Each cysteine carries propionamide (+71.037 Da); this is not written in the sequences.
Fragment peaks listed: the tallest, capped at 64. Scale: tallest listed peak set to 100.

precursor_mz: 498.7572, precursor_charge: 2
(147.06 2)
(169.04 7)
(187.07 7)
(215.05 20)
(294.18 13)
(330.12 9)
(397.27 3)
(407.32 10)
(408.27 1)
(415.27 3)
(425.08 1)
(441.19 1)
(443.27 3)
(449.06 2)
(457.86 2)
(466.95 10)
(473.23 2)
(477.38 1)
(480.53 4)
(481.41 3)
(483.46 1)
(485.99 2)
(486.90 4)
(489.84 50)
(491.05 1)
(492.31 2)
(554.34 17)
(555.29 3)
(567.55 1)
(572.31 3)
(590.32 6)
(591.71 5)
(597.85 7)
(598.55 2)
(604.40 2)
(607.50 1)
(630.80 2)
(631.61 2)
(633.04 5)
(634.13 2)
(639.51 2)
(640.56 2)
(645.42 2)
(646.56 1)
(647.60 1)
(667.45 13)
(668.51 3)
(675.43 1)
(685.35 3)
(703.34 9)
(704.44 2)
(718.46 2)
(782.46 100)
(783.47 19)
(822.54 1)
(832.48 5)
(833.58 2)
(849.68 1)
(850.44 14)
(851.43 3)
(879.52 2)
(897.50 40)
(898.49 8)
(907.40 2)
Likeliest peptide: VDDLM(+15.99)IFK
Probability: 0.98
Other candidates: n/a
Modified residues: oxidation on M5 | Theoretical neutral mass: 995.4998 Da | Share of listed intensity explained: 80% | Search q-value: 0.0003 | Protein's organism: Clostridioides difficile | Precursor neutral mass: 995.500 Da | Residues the ladder does not order: none
What each peak is:
147.06	y1
187.07	a2
215.05	b2
294.18	y2
330.12	b3
407.32	y3
408.27	y3+i
415.27	a4
443.27	b4
489.84	p-H2O^2
554.34	y4
555.29	y4+i
572.31	b5-H2O
590.32	b5
667.45	y5
668.51	y5+i
685.35	b6-H2O
703.34	b6
704.44	b6+i
782.46	y6
783.47	y6+i
832.48	b7-H2O
833.58	b7-H2O+i
850.44	b7
851.43	b7+i
897.50	y7
898.49	y7+i

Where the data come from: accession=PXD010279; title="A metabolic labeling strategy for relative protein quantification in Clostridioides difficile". The sample is from Clostridioides difficile 630. The sample: strain: 630Δerm; material: cells; extract: cytosolic protein fraction; medium: brain heart infusion (BHI) complex medium; time: late exponential phase; internal standard: 15N-labelled cells grown on 15N-CDCM. Proteins were subjected to digestion with trypsin. The instrument was LTQ Orbitrap Velos, and the fragmentation method was CID. Expect fragment mass errors of up to 0.5 m/z.